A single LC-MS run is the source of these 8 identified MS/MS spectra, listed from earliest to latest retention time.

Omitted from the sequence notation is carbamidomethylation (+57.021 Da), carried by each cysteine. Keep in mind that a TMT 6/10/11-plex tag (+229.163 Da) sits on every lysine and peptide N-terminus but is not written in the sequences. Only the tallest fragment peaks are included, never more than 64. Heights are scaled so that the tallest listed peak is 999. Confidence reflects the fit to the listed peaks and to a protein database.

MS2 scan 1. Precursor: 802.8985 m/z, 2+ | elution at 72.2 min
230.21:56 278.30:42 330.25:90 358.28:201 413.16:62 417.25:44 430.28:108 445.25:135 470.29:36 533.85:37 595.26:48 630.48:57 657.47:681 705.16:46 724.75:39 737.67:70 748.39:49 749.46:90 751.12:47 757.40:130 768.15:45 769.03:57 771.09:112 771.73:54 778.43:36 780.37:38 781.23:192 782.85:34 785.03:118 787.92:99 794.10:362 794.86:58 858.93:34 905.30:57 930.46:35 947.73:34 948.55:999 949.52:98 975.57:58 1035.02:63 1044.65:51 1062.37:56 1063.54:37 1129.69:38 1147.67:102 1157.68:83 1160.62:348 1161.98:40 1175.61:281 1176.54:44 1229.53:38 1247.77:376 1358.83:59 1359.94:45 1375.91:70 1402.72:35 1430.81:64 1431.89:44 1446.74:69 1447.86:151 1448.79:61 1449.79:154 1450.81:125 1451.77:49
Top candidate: QSPDGTCSLPSAR [high]
Calculated monoisotopic mass: 1603.7827 Da | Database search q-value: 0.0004 | Protein match: Leucyl-cystinyl aminopeptidase (Lnpep, Q8C129) | Location: 97-109 | Protein's organism: Mus musculus | Residues the ladder does not order: P3-D4, G5-C7, S8-L9, P10-A12
Peak labels: 330.25 (a1), 358.28 (b1), 417.25 (a2), 430.28 (y4), 445.25 (b2), 630.48 (y6), 657.47 (b4), 794.10 (prec-H2O²⁺), 930.46 (y9-H2O), 948.55 (y9), 949.52 (y9+i), 975.57 (b7), 1044.65 (b8-H2O), 1147.67 (a9), 1157.68 (b9-H2O), 1160.62 (y11), 1175.61 (b9), 1176.54 (b9+i), 1229.53 (y12-H2O), 1247.77 (y12), 1402.72 (a12), 1430.81 (b12), 1431.89 (b12+i)

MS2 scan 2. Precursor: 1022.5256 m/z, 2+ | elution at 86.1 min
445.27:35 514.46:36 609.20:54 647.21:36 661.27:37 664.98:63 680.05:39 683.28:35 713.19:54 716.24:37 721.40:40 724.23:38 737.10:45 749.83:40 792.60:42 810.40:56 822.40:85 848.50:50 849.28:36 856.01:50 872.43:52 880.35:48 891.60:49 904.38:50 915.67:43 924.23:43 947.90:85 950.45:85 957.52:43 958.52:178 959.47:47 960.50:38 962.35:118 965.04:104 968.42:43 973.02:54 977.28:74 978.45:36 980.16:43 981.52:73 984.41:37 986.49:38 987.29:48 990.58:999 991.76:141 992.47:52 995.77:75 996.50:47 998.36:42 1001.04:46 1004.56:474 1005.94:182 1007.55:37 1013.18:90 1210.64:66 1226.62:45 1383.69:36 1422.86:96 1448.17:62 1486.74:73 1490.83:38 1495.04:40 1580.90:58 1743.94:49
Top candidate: AVGTPGANAGGAGPGISAM[+15.9949]SR [fairly high]
Calculated monoisotopic mass: 2043.0370 Da | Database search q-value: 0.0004 | Protein match: Protein PRRC2A (Prrc2a, Q7TSC1) | Location: 1346-1366 | Protein's organism: Mus musculus | Residues the ladder does not order: V2-T4, P5-A9, P14-R21
Peak labels: 872.43 (y20²⁺), 880.35 (b8-NH3), 891.60 (y9), 950.45 (b9-H2O), 962.35 (y10), 968.42 (b9), 1007.55 (b10-H2O), 1013.18 (prec-H2O²⁺), 1210.64 (b13), 1486.74 (y17), 1743.94 (y20)

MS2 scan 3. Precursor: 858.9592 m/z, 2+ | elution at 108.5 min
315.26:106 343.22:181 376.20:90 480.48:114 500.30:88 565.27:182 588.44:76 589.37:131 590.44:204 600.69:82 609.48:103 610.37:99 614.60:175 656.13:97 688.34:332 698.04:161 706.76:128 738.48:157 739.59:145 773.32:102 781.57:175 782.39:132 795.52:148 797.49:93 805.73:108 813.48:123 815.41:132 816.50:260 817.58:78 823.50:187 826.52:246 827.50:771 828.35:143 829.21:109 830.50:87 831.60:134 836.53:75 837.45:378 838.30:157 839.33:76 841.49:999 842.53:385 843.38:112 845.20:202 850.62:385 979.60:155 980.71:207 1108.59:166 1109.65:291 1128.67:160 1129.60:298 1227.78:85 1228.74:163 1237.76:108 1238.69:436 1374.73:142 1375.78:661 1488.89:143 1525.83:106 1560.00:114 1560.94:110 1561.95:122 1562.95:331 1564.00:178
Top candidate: LHEENFEVTTLR [high]
Calculated monoisotopic mass: 1715.9045 Da | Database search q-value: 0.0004 | Protein match: CCA tRNA nucleotidyltransferase 1, mitochondrial (Trnt1, Q8K1J6) | Location: 115-126 | Protein's organism: Mus musculus | Residues the ladder does not order: N5-E7, T9-R12
Peak labels: 315.26 (a1), 343.22 (b1), 480.48 (b2), 589.37 (y5), 609.48 (b3), 738.48 (b4), 979.60 (y8), 1108.59 (y9), 1128.67 (b7), 1227.78 (b8), 1237.76 (y10), 1374.73 (y11), 1525.83 (b11-NH3)

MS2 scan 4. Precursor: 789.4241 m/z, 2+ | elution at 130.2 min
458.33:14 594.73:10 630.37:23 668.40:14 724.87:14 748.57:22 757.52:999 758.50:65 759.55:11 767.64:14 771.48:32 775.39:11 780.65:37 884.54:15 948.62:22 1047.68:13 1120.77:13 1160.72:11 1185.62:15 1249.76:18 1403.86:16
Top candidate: VEM[+15.9949]TLEVLNER [fairly high]
Calculated monoisotopic mass: 1576.8333 Da | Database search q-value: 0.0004 | Protein match: Myoferlin (Myof, Q69ZN7) | Location: 1953-1963 | Protein's organism: Mus musculus | Residues the ladder does not order: V1-E6, N9-E10
Peak labels: 630.37 (y5), 780.65 (prec-H2O²⁺), 948.62 (b6), 1047.68 (b7), 1160.72 (b8), 1403.86 (b10)

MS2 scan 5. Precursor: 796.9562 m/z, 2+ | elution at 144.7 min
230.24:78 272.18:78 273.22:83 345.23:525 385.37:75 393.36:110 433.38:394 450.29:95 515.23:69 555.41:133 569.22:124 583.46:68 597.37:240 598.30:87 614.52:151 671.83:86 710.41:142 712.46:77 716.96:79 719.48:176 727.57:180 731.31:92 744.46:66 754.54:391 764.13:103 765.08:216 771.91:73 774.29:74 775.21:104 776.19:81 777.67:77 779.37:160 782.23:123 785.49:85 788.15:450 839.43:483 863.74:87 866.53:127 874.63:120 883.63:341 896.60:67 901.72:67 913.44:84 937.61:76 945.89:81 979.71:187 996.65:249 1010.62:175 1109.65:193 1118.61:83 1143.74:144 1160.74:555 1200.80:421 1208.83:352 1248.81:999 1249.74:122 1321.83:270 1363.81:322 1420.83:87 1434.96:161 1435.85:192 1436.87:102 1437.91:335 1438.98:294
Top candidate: YGFIEGNVVIPR [high]
Calculated monoisotopic mass: 1591.8925 Da | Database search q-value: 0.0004 | Protein match: CD44 antigen (Cd44, P15379) | Location: 81-92 | Protein's organism: Mus musculus | Residues the ladder does not order: P11-R12
Peak labels: 272.18 (y2), 385.37 (y3), 393.36 (b1), 450.29 (b2), 583.46 (y5), 597.37 (b3), 598.30 (b3+i), 710.41 (b4), 754.54 (y7), 788.15 (prec-H2O²⁺), 839.43 (b5), 866.53 (y8-NH3), 883.63 (y8), 896.60 (b6), 979.71 (y9-NH3), 996.65 (y9), 1010.62 (b7), 1109.65 (b8), 1143.74 (y10), 1200.80 (y11), 1208.83 (b9), 1321.83 (b10)

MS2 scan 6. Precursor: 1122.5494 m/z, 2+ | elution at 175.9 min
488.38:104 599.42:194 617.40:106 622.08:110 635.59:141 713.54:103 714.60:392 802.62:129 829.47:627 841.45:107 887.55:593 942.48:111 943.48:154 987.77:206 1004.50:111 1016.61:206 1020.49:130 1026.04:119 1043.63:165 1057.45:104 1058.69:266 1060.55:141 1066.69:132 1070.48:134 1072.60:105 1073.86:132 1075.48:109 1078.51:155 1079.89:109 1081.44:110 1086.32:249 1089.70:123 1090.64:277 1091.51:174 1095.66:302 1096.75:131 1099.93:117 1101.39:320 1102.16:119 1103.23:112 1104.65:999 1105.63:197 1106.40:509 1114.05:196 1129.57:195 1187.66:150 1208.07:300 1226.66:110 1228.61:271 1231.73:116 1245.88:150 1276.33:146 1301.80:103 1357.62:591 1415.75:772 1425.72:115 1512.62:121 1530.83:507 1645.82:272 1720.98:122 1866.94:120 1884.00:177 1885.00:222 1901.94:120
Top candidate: LQQDDNWVESYLYWR [high]
Calculated monoisotopic mass: 2243.0850 Da | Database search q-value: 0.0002 | Protein match: Motile sperm domain-containing protein 2 (Mospd2, Q9CWP6) | Location: 40-54 | Protein's organism: Mus musculus | Residues the ladder does not order: S10-L12, W14-R15
Peak labels: 599.42 (b3), 714.60 (b4), 829.47 (b5), 887.55 (y6), 943.48 (b6), 1016.61 (y7), 1129.57 (b7), 1228.61 (b8), 1301.80 (y9), 1357.62 (b9), 1415.75 (y10), 1530.83 (y11), 1645.82 (y12), 1720.98 (b12), 1866.94 (b13-NH3), 1884.00 (b13), 1885.00 (b13+i), 1901.94 (y14)

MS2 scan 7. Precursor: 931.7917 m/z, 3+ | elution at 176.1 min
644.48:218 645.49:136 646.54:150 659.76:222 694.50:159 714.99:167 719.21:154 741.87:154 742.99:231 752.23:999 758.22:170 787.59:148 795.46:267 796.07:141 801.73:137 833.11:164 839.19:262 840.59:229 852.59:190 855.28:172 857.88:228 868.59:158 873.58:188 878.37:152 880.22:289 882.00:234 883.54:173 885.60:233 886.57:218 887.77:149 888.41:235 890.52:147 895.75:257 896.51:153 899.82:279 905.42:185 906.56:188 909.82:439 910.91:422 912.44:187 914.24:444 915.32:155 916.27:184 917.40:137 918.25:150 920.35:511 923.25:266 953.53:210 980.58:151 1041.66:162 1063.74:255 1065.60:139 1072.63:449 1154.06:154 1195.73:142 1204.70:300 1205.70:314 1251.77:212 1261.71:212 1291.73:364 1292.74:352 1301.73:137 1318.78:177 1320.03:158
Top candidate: CEWLCLLSPSGPVCTCPNGK [fairly high]
Calculated monoisotopic mass: 2792.3524 Da | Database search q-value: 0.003 | Protein match: Prolow-density lipoprotein receptor-related protein 1 (Lrp1, Q91ZX7) | Location: 4157-4176 | Protein's organism: Mus musculus | Residues the ladder does not order: C1-L7, P9-S10, P12-V13, T15-C16, P17-K20
Peak labels: 644.48 (y4), 752.23 (y12²⁺), 795.46 (y13²⁺), 905.42 (y6), 1065.60 (y7), 1204.70 (b7), 1261.71 (y9), 1291.73 (b8), 1292.74 (b8+i), 1318.78 (y10)

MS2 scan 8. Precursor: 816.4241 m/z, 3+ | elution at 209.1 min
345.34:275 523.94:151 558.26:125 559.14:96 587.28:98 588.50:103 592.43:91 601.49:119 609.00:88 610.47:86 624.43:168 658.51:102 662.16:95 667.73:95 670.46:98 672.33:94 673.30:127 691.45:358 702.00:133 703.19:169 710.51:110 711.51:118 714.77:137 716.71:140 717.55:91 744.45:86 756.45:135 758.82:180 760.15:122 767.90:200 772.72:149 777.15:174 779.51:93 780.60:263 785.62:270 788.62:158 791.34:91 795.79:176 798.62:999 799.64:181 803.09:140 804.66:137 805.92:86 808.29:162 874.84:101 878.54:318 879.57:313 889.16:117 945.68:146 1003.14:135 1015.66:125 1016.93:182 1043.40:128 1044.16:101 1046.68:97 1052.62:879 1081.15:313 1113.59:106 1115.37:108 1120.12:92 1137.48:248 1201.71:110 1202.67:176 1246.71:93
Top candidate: SFWEVPASIWDDINNVGLR [fairly high]
Calculated monoisotopic mass: 2446.2484 Da | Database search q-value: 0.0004 | Protein match: Dehydrogenase/reductase SDR family member 1 (Dhrs1, Q99L04) | Location: 107-125 | Protein's organism: Mus musculus | Residues the ladder does not order: S1-E4, P6-A7, S8-I9, D11-I13, N15-V16, G17-L18
Peak labels: 345.34 (y3), 558.26 (y5), 601.49 (y10²⁺), 672.33 (y6), 779.51 (b4), 785.62 (y7 or y14²⁺), 878.54 (b5), 945.68 (b14²⁺), 1015.66 (y9), 1046.68 (b7), 1137.48 (b18²⁺), 1201.71 (y10), 1246.71 (b9)

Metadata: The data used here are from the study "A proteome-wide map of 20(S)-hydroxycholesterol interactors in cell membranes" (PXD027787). Taxonomy: Mus musculus. Peptides were generated by digestion with trypsin. Ions fragmented via CID. Fragment m/z values are accurate only to about 0.5.